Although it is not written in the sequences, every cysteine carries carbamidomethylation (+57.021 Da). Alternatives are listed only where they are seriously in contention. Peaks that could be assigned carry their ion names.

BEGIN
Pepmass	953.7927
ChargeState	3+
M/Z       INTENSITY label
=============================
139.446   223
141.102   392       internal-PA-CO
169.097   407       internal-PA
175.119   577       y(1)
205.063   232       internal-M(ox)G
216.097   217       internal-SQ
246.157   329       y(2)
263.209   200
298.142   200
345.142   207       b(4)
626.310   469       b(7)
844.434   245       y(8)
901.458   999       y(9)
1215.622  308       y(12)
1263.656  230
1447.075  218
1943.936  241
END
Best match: TGADPALVEDVIM(ox)GCVSQVGEQAGNVAR, probability 0.90
Elemental formula: C117H195N35O44S2
Mass error: +0.8 ppm
Share of listed intensity explained: 77%
Bond coverage: 7 of 27
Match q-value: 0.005
Source protein: Acetyl-CoA C-acyltransferase (H16_B0759, Q0K368)
Organism: Cupriavidus necator
Precursor neutral mass: 2858.356 Da

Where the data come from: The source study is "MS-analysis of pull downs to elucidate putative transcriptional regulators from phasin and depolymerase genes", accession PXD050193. The sample under study is from Cupriavidus necator H16. Conditions of this sample: strain: Re2058/pCB113 (derived from H16); material: promoter pull-down eluate from crude protein extract; medium: mineral salts medium with canola oil and urea; treatment: promoter DNA pull-down. The sample was digested using trypsin. Measured on Q Exactive HF. These are deconvoluted peaks, so an ion of higher charge, the precursor included, can appear at its 1+ m/z.